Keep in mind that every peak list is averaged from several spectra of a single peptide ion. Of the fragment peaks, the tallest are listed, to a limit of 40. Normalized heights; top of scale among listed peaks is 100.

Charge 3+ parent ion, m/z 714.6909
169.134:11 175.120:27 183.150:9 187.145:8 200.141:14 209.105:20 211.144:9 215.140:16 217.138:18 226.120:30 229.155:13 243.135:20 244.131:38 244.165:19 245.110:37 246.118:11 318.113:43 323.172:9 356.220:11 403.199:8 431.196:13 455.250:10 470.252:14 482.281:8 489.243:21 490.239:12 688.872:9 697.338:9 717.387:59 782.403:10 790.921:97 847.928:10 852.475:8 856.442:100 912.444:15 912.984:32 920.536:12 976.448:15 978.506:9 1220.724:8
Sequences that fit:
1) ADMLMFGNGERPLVEVAHR - 0.99
Molecular formula: C92H148N28O27S2
Protein: UPF0313 protein YgiQ (ygiQ, Q46861)
Protein positions: 189-207
Species: Escherichia coli
Peaks accounted for: 175.12 = y1, 183.15 = internal PL-CO, 209.11 = internal AH, 211.14 = internal PL, 318.11 = b3, 403.20 = a4, 431.20 = b4, 482.28 = y4, 688.87 = y12²⁺, 717.39 = y13²⁺, 782.40 = y14-NH3²⁺, 790.92 = y14²⁺, 847.93 = y15-NH3²⁺, 856.44 = y15²⁺, 912.98 = y16²⁺, 920.54 = y8, 978.51 = y17²⁺

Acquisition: The sample was obtained from Escherichia coli. Fragmented using HCD.